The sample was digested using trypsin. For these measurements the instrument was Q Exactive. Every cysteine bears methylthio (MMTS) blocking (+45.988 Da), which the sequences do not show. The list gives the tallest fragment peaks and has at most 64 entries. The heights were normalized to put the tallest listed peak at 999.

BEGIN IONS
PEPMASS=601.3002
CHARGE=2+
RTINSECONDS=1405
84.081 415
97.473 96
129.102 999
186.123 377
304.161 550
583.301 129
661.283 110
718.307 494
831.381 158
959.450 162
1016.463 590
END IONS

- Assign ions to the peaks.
  y2 +ER (304.16), y6 (661.28), y7 +G (718.31), y8 +L (831.38), y10 +GA (959.45), y11 +G (1016.46), b2 +GK (186.12), K-NH3 immonium (84.08)

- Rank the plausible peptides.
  {"GKGGALGGANDER": "99%"}

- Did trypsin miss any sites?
  No cut occurred after K2, so the count is 1.

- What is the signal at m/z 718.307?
  That's y7 at m/z 718.307, in other words the last 7 residues (GGANDER), charge 1+.

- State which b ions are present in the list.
  b2.